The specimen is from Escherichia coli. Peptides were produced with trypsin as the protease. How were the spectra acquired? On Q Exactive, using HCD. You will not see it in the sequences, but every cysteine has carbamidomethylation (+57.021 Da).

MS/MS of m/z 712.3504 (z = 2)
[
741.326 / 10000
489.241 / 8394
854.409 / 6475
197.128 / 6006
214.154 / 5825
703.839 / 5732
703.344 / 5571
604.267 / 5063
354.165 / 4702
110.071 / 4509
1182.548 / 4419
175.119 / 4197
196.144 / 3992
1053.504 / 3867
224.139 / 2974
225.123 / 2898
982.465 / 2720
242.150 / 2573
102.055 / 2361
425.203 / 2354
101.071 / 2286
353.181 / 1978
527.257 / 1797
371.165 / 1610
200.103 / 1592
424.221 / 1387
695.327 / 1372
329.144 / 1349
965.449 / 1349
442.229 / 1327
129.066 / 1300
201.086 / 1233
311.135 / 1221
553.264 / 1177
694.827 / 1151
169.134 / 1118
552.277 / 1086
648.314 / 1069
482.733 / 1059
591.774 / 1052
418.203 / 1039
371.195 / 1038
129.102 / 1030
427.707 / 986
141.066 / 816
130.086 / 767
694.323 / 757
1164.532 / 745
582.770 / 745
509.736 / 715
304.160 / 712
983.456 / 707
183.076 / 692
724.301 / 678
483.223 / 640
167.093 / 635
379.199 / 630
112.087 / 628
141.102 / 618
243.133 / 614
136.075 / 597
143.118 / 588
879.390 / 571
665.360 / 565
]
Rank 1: QLEAQLHDANER
Reliability: 99%
Mods: none
Formula: C58H94N20O22
Intensity explained: 83%
Bonds covered: 11 of 11
Protein: Probable ATP-binding protein YheS (yheS, P63390)
Position in protein: 93-104
Taxon: Escherichia coli
Neutral mass: 1422.686 Da
Stretches of unproven order: none
Fragment matches:
[
741.326 / 10000 (y6)
489.241 / 8394 (y4)
854.409 / 6475 (y7)
197.128 / 6006 (?)
214.154 / 5825 (a2)
703.839 / 5732 (prec-NH3++)
703.344 / 5571 (prec-H2O++)
604.267 / 5063 (y5)
354.165 / 4702 (b3-NH3)
110.071 / 4509 (Imm-H)
1182.548 / 4419 (y10)
175.119 / 4197 (y1)
196.144 / 3992 (?)
1053.504 / 3867 (y9)
224.139 / 2974 (b2-H2O)
225.123 / 2898 (b2-NH3)
982.465 / 2720 (y8)
242.150 / 2573 (b2)
102.055 / 2361 (Imm-E)
425.203 / 2354 (b4-NH3)
101.071 / 2286 (a1)
353.181 / 1978 (b3-H2O)
527.257 / 1797 (y9++)
371.165 / 1610 (y6++)
200.103 / 1592 (internal-AQ)
424.221 / 1387 (b4-H2O)
695.327 / 1372 (?)
329.144 / 1349 (internal-EAQ)
965.449 / 1349 (y8-NH3)
442.229 / 1327 (b4)
129.066 / 1300 (?)
201.086 / 1233 (internal-EA)
311.135 / 1221 (internal-EAQ-H2O)
553.264 / 1177 (b5-NH3)
694.827 / 1151 (?)
169.134 / 1118 (?)
552.277 / 1086 (b5-H2O)
648.314 / 1069 (y11++)
482.733 / 1059 (y8-H2O++)
591.774 / 1052 (y10++)
418.203 / 1039 (y3)
371.195 / 1038 (b3)
129.102 / 1030 (?)
427.707 / 986 (y7++)
141.066 / 816 (?)
130.086 / 767 (?)
694.323 / 757 (?)
1164.532 / 745 (y10-H2O)
582.770 / 745 (y10-H2O++)
509.736 / 715 (?)
304.160 / 712 (y2)
983.456 / 707 (?)
183.076 / 692 (internal-EA-H2O)
724.301 / 678 (y6-NH3)
483.223 / 640 (y8-NH3++)
167.093 / 635 (?)
379.199 / 630 (?)
112.087 / 628 (Imm-R-NH3)
141.102 / 618 (?)
243.133 / 614 (internal-LE)
136.075 / 597 (?)
143.118 / 588 (?)
879.390 / 571 (?)
665.360 / 565 (b6-H2O)
]